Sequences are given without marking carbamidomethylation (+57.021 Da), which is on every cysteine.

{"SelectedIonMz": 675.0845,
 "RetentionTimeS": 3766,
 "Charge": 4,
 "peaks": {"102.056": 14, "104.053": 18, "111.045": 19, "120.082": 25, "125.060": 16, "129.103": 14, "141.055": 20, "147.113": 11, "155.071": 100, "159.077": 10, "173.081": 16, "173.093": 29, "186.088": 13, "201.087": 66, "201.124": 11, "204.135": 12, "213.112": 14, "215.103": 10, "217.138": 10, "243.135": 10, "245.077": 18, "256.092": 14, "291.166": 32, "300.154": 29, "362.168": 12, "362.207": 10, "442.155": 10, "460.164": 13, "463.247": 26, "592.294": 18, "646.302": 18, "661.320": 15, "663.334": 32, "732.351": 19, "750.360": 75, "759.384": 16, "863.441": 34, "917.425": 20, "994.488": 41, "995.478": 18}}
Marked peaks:
- y8, 750.360
- b2, 201.087
- y10, 994.488
- y9, 863.441
- y7, 663.334
- y3, 291.166
- a2, 173.093
- b3, 300.154
- y5, 463.247
- imm(F), 120.082
- b9, 917.425
- b7, 732.351
- y6, 592.294
- imm(M), 104.053
- y7-NH3, 646.302
- b6, 661.320
- imm(E), 102.056
- y1-H2O, 129.103
- int(AN), 186.088
- y2, 204.135
- int(LS), 201.124
- y1, 147.113
- int(DV), 215.103
- int(GT), 159.077
- y4, 362.207
Shortlist:
1) AEVFDVANAIVDGTDAIMLSAETASGK with an M+2 precursor (firm)
Modified residues: none
Explained intensity: 66%
Bond coverage: 15 of 26
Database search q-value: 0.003
Measured neutral mass: 2696.309 Da (M+2 peak)
Residues whose order the peaks leave open: A1-E2, F4-V6, N8-A9, I10-I17

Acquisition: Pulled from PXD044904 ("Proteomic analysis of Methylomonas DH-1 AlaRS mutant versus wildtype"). The sample originates from Methylomonas sp. Sample details: strain: DH-1; material: cells; medium: nitrate mineral salts medium with 20% methane. The protease here was trypsin. Precursors were fragmented using HCD; instrument: Q Exactive Plus.